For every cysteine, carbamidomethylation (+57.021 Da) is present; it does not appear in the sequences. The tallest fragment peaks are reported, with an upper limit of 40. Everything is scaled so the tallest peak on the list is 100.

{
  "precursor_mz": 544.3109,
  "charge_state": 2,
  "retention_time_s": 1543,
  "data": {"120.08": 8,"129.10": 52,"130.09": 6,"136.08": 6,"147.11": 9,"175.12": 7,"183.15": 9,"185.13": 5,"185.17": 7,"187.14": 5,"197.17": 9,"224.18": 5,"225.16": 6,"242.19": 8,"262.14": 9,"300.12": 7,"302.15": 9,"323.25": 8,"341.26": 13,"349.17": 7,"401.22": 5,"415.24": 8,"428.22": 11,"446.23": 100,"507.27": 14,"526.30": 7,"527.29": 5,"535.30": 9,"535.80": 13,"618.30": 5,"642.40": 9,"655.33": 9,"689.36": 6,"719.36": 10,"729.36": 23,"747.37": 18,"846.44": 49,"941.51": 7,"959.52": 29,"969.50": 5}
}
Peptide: KLVW(ox)VPSDK
Posterior probability: 0.75
Other possibilities: something else (confidence 0.25)
Neutral mass: 1086.607 Da
Identified fragments: 129.10 [y1-H2O], 130.09 [y1-NH3], 147.11 [y1], 224.18 [b2-H2O], 225.16 [b2-NH3], 242.19 [b2], 262.14 [y2], 300.12 [int PSD], 302.15 [int VW(ox)], 323.25 [b3-H2O], 341.26 [b3], 349.17 [y3], 401.22 [int VW(ox)V], 415.24 [int LVW(ox)], 428.22 [y4-H2O], 446.23 [y4], 526.30 [b4-NH3], 527.29 [y5-H2O], 535.30 [precursor-H2O++], 535.80 [precursor-NH3++], 642.40 [b5], 729.36 [y6-H2O], 747.37 [y6], 846.44 [y7], 941.51 [b8], 959.52 [y8]

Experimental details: Organism: Homo sapiens. Protein digestion was performed with trypsin. The peptide ions were fragmented by HCD; the mass spectrometer was Orbitrap Fusion Lumos.